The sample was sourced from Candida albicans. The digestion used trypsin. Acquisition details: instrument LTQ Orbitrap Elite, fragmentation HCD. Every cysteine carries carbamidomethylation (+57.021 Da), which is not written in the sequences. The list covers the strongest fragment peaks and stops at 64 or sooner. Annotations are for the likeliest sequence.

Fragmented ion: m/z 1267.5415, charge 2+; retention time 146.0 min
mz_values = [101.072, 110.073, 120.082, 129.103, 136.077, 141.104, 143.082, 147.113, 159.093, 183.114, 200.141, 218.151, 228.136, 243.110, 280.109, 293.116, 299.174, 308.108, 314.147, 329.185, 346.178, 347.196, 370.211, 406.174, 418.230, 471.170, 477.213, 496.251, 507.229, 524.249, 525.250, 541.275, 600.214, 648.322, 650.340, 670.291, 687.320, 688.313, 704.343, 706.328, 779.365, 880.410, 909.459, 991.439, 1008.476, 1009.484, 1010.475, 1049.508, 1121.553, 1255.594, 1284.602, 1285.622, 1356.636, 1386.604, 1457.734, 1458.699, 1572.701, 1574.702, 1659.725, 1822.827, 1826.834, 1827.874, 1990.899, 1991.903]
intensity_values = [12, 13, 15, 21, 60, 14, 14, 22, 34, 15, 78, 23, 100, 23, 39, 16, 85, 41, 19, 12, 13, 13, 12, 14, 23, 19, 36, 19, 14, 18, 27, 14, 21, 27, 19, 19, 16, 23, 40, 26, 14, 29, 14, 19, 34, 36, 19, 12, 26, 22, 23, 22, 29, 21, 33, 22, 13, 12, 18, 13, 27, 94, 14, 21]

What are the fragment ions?
147.113 -> y1; 650.340 -> y6; 909.459 -> y9; 1255.594 -> y12; 1386.604 -> y13; 1572.701 -> y14; 1659.725 -> y15; 308.108 -> b2; 471.170 -> b3; 600.214 -> b4; 129.103 -> y1-18; 704.343 -> y7-17; 496.251 -> y10-17^2+; 280.109 -> a2; 101.072 -> imm(Q); 120.082 -> imm(F); 136.077 -> imm(Y); 159.093 -> imm(W)

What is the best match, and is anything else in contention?
CFYEFQSWMSCVTSADTTSVK - very high, 99%